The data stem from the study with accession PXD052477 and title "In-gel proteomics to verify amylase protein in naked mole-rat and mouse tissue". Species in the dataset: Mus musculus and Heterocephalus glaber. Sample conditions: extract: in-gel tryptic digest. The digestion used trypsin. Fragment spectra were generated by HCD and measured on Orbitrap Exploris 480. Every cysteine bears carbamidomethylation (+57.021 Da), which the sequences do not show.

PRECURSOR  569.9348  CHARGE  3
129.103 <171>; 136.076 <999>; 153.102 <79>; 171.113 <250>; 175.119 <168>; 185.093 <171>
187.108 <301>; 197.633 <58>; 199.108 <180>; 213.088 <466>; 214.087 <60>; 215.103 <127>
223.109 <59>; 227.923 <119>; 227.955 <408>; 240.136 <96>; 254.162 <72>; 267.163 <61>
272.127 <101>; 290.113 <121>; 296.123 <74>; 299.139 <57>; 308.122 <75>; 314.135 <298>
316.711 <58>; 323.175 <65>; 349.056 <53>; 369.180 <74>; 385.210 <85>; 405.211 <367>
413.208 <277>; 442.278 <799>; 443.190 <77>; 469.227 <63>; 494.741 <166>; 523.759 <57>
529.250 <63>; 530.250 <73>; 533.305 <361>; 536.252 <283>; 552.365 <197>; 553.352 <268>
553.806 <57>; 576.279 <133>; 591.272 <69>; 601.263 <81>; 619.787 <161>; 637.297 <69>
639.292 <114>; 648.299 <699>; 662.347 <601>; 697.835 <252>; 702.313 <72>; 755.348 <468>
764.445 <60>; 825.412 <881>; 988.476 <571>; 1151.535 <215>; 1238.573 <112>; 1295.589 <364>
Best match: TPDVGSYYYEKTER
Match probability: 99%
Other possibilities: n/a
Modifications: none
Formula: C76H110N18O27
Theoretical neutral mass: 1706.7788 Da
Error: +2.2 ppm
Explained intensity: 74%
Cleavages seen: 12 of 13
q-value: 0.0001
Order taken from the database: T12-E13
Identified fragments: 136.076 is immonium Y; 825.412 is y6; 648.299 is y10 2+; 662.347 is y5; 988.476 is y7; 755.348 is y12 2+; 213.088 is PD internal; 405.211 is y3; 1295.589 is y10; 533.305 is y4; 187.108 is DV-CO internal; 314.135 is b3; 536.252 is y13 3+; 413.208 is b4; 697.835 is y11 2+; 171.113 is a2; 1151.535 is y8; 199.108 is b2; 185.093 is PD-CO internal; 175.119 is y1; 494.741 is y7 2+; 619.787 is y9 2+; 576.279 is y8 2+; 215.103 is DV internal; 290.113 is GSY-H2O internal; 639.292 is y10-H2O 2+; 1238.573 is y9; 272.127 is DVG internal; 385.210 is a4; 308.122 is GSY internal; 369.180 is PDVG internal; 296.123 is b3-H2O; 702.313 is b7-H2O